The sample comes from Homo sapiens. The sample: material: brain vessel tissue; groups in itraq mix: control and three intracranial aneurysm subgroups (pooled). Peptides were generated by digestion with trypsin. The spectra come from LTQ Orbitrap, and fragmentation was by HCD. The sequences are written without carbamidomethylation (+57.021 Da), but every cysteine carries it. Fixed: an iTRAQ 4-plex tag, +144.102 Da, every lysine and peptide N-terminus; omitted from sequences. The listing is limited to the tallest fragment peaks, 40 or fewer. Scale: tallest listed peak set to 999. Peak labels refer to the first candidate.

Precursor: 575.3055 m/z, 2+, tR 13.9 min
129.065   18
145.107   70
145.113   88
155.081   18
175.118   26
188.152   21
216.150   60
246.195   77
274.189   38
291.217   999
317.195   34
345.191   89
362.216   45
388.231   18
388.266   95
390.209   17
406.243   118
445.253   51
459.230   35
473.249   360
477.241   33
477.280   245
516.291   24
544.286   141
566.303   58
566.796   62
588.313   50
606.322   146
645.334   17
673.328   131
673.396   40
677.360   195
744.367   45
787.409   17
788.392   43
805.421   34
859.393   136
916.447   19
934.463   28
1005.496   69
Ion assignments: 291.217 -> y1 +K, 406.243 -> y2 +D, 477.280 -> y3 +A, 606.322 -> y4 +E, 677.360 -> y5 +A, 805.421 -> y6 +Q, 934.463 -> y7 +E, 216.150 -> b1 +A, 345.191 -> b2 +E, 473.249 -> b3 +Q, 544.286 -> b4 +A, 673.328 -> b5 +E, 744.367 -> b6 +A, 859.393 -> b7 +D, 274.189 -> y1-NH3, 388.231 -> y2-H2O, 588.313 -> y4-H2O, 787.409 -> y6-H2O, 788.392 -> y6-NH3, 916.447 -> y7-H2O, 188.152 -> a1, 317.195 -> a2, 445.253 -> a3, 516.291 -> a4, 645.334 -> a5, 566.303 -> prec-H2O²⁺, 566.796 -> prec-NH3²⁺
Candidate peptides:
#1 AEQAEADK [very high, 99%]
Formula: C42[13C]6H80N12[15N]2O18
Calculated mass: 1148.5917 Da
Error: +4.1 ppm
Intensity explained: 83%
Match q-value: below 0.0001
Precursor neutral mass: 1148.596 Da
Residues whose order the peaks leave open: none